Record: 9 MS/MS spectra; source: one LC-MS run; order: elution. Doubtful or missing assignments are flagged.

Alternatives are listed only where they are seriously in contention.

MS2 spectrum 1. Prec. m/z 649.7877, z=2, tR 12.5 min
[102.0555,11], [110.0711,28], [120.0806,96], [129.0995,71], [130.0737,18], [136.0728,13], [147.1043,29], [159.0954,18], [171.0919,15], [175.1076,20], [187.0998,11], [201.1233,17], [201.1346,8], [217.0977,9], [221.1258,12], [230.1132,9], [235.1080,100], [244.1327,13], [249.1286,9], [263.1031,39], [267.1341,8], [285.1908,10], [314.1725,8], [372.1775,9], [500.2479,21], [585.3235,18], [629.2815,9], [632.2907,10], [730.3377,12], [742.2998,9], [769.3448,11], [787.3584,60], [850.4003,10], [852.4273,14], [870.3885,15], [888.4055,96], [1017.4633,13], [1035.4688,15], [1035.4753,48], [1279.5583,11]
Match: DFFTGTEHSEK isolated at M+1 (99%)
Theoretical neutral mass: 1296.5622 Da; Intensity explained: 58%; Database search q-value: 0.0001
Matched peaks: 102.0555 imm. E, 110.0711 imm. H, 120.0806 imm. F, 235.1080 a2, 263.1031 b2, 500.2479 y4, 730.3377 y6, 769.3448 y7-H2O, 787.3584 y7, 870.3885 y8-H2O, 888.4055 y8, 1017.4633 y9-H2O, 1035.4753 y9

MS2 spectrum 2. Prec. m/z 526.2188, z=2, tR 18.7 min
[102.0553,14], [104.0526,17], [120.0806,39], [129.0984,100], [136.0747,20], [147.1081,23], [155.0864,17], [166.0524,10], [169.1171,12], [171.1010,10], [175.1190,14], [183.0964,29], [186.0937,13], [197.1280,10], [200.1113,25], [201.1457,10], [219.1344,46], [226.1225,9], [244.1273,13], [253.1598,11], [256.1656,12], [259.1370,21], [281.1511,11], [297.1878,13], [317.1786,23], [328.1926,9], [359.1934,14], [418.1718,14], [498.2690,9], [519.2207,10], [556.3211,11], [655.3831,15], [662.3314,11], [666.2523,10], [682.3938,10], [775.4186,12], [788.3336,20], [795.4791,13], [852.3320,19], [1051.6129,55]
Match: AQWM(ox)THFD (85%) or none of these (15%)
Theoretical neutral mass: 1050.4229 Da; Precursor mass error: +0.1 ppm; Intensity explained: 17%; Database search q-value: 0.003
Matched peaks: 104.0526 imm. M, 120.0806 imm. F, 418.1718 y3, 519.2207 y4, 666.2523 y5, 788.3336 y6-CH4SO, 852.3320 y6

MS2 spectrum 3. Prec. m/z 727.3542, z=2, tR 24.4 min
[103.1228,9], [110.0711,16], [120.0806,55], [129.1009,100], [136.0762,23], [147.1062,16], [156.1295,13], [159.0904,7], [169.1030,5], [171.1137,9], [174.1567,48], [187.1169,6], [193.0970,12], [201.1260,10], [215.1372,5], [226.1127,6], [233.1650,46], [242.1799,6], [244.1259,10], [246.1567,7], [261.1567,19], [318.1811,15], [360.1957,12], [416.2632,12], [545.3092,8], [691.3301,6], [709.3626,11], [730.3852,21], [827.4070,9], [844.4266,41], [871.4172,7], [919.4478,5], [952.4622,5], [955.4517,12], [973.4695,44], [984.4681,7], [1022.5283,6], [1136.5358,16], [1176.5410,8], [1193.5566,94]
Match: FLGYENGQEGIAR (99%)
Theoretical neutral mass: 1452.6997 Da; Precursor mass error: -4.1 ppm; Intensity explained: 57%; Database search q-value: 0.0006
Matched peaks: 120.0806 imm. F, 136.0762 imm. Y, 171.1137 LG internal, 233.1650 a2, 246.1567 y2, 261.1567 b2, 318.1811 b3, 416.2632 y4, 545.3092 y5, 730.3852 y7, 827.4070 y8-NH3, 844.4266 y8, 955.4517 y9-H2O, 973.4695 y9, 1136.5358 y10, 1176.5410 y11-NH3, 1193.5566 y11

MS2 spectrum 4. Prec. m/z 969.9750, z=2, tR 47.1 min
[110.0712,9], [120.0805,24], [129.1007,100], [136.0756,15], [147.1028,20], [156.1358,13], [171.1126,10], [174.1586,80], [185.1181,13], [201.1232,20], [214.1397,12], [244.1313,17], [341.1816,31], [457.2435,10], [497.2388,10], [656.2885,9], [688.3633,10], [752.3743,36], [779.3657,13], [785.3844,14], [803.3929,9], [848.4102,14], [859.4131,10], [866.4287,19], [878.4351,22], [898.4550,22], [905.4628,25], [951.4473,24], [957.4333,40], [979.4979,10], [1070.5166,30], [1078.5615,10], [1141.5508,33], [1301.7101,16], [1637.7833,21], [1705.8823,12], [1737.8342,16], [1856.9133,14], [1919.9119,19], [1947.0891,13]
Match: SITPDGNLAIGDNDVFYK (90%)
Theoretical neutral mass: 1937.9371 Da; Precursor mass error: -0.8 ppm; Intensity explained: 37%; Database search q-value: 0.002
Matched peaks: 120.0805 imm. F, 129.1007 y1-H2O, 136.0756 imm. Y, 201.1232 b2, 457.2435 y3, 497.2388 PDGNL internal, 785.3844 y6, 957.4333 y8, 1070.5166 y9, 1141.5508 y10, 1637.7833 y15

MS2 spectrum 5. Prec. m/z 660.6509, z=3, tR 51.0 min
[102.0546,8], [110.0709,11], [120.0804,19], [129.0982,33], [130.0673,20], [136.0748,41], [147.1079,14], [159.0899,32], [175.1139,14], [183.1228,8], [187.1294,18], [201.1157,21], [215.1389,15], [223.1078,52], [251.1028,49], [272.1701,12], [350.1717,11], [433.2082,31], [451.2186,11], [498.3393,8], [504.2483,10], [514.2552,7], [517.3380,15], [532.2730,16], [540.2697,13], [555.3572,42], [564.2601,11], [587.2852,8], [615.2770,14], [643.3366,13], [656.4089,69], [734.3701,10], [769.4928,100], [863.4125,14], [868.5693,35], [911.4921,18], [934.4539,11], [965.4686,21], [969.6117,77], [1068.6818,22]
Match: FGYGTAVVSYAEAVSESNK isolated at M+1 (60%) or none of these (40%)
Matched peaks: 102.0546 imm. E, 120.0804 imm. F, 136.0748 imm. Y, 564.2601 y5, 734.3701 y7, 863.4125 y8, 934.4539 y9

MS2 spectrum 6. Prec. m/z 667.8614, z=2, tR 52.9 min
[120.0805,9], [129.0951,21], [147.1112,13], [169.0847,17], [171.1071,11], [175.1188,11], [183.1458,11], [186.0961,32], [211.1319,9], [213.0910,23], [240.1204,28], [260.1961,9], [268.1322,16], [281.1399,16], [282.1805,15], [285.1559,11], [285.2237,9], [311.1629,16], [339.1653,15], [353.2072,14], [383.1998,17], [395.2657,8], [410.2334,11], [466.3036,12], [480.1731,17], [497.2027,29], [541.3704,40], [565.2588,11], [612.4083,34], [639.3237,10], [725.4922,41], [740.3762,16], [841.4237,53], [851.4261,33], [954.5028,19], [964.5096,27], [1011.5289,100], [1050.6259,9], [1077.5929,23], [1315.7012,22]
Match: QQLLDATEIFR isolated at M+1 (70%) or none of these (30%)
Matched peaks: 120.0805 imm. F, 175.1188 y1, 851.4261 y7, 964.5096 y8, 1077.5929 y9

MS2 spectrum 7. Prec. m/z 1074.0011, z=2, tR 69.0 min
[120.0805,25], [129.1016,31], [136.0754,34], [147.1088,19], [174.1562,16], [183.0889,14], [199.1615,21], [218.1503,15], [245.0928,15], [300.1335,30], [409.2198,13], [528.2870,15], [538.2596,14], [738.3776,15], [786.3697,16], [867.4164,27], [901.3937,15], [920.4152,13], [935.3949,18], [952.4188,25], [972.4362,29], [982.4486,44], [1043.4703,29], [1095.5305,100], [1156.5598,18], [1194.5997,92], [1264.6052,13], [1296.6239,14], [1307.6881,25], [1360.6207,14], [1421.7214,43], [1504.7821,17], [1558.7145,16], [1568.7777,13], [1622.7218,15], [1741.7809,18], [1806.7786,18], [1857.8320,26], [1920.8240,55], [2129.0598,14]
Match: GYDELM(ox)NLVLDETVEYAR isolated at M+1 (99%)
Theoretical neutral mass: 2144.9936 Da; Intensity explained: 46%; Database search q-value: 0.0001
Matched peaks: 136.0754 imm. Y, 409.2198 y3, 538.2596 y4, 738.3776 y6, 867.4164 y7, 935.3949 b8-NH3, 952.4188 b8, 982.4486 y8, 1095.5305 y9, 1194.5997 y10, 1307.6881 y11, 1421.7214 y12, 1568.7777 y13

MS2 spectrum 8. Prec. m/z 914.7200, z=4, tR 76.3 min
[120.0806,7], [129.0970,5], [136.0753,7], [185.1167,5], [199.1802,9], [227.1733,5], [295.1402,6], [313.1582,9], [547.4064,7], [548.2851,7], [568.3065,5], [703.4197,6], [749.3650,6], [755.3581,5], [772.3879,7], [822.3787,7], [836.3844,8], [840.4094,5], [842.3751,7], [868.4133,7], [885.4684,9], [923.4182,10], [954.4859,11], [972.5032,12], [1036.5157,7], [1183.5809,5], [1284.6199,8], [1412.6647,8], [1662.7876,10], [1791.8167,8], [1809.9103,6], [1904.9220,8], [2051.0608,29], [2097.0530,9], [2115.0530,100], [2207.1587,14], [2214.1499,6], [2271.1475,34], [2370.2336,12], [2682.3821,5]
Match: LISNASGELSPSQVGVPIIEHLQTM(ox)LSSSNPFER isolated at M+2 (98%)
Theoretical neutral mass: 3652.8407 Da; Intensity explained: 83%; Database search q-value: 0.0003
Matched peaks: 120.0806 imm. F, 199.1802 a2, 227.1733 b2, 548.2851 y4, 568.3065 b6-H2O, 703.4197 PIIEHL internal, 749.3650 y6, 755.3581 b8-NH3, 772.3879 b8, 836.3844 y7, 885.4684 b9, 923.4182 y8, 954.4859 b10-H2O, 972.5032 b10, 1036.5157 y9, 1284.6199 b13, 1412.6647 y12, 1662.7876 y14, 1791.8167 y15, 1904.9220 y16, 2051.0608 y18-CH4SO, 2097.0530 y18-H2O, 2115.0530 y18, 2207.1587 y20-CH4SO, 2214.1499 y19, 2271.1475 y20, 2370.2336 b23, 2682.3821 y24

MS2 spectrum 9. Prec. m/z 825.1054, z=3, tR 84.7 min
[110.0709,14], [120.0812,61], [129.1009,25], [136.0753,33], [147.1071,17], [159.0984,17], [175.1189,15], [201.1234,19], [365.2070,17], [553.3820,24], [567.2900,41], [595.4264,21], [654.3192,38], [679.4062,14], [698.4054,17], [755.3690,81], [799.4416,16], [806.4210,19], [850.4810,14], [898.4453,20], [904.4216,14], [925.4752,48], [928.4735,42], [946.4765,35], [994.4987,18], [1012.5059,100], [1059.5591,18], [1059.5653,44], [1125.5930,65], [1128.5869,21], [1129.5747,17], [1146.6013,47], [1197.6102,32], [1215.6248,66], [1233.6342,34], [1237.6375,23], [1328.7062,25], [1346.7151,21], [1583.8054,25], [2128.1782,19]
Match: RFPPSLTM(ox)LSSILSVATSGFTSR isolated at M+2 (99%)
Theoretical neutral mass: 2470.2890 Da; Intensity explained: 70%; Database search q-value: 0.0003
Matched peaks: 120.0812 imm. F, 175.1189 y1, 201.1234 SL internal, 567.2900 y5, 654.3192 y6, 698.4054 b6, 755.3690 y7, 799.4416 b7, 925.4752 y9, 928.4735 b8-H2O, 946.4765 b8, 994.4987 y10-H2O, 1012.5059 y10, 1059.5653 b9, 1125.5930 y11, 1128.5869 b10-H2O, 1129.5747 b10-NH3, 1146.6013 b10, 1215.6248 b11-H2O, 1233.6342 b11, 1328.7062 b12-H2O, 1346.7151 b12

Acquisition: The peptides result from digestion with trypsin.